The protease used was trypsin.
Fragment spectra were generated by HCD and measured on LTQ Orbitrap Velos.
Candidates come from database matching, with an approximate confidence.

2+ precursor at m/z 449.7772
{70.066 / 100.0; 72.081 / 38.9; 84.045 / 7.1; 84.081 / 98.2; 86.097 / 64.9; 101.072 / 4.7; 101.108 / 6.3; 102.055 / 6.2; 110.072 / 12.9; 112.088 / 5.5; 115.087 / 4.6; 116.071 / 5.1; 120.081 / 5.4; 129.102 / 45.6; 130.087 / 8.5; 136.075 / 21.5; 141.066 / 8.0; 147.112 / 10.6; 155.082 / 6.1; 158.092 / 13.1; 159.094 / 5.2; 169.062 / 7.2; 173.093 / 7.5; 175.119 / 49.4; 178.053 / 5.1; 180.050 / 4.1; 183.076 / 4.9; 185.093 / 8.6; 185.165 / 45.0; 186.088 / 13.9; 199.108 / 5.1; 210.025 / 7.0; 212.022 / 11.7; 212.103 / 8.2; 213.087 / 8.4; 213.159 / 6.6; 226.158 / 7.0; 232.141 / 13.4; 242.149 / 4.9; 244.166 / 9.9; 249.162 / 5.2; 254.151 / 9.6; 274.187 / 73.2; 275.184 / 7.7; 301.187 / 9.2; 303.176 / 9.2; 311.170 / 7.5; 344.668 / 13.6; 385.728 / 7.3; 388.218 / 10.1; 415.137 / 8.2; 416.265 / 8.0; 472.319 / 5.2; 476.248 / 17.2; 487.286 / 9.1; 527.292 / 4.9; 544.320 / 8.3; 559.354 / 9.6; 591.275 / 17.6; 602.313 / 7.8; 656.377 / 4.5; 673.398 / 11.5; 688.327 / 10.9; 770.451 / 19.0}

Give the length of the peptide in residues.
8 residues in total.

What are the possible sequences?
KPNSALLR (high, 99%)

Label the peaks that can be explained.
y1 at 175.119; y4 at 472.319; y5 at 559.354; y6 at 673.398; y7 at 770.451; y7^2 at 385.728; b2 at 226.158; y1-NH3 at 158.092; y6-NH3 at 656.377; a1 at 101.108; imm(P) at 70.066; imm(K-NH3) at 84.081; imm(L/I) at 86.097; imm(R-NH3) at 112.088

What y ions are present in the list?
y1, y4, y5, y6 and y7.